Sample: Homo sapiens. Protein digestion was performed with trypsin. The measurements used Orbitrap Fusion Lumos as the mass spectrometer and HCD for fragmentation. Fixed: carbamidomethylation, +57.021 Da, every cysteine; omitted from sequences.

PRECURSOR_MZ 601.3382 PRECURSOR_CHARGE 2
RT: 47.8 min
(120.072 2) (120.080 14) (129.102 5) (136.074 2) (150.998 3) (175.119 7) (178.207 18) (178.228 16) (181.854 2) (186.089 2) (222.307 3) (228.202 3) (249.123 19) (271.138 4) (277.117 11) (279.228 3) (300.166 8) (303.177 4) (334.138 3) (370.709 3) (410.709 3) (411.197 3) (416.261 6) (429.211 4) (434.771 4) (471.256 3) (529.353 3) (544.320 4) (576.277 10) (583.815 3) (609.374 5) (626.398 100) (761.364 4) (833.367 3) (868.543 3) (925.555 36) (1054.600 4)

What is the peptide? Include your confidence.
  FEGK(+114.04)PLLQR - confident, 99%

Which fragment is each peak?
immonium F (120.080), y1 (175.119), a2 (249.123), b2 (277.117), internal-GK(+114.04) (300.166), y2 (303.177), b3 (334.138), internal-EGK(+114.04)-18 (411.197), y3 (416.261), internal-EGK(+114.04) (429.211), y6^2 (434.771), b4 (576.277), y5-17 (609.374), y5 (626.398), y6 (868.543), y7 (925.555), y8 (1054.600)

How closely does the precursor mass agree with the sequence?
Referenced to the computed m/z of 601.3380, the error is +0.3 ppm.

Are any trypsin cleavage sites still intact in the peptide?
No missed cleavages.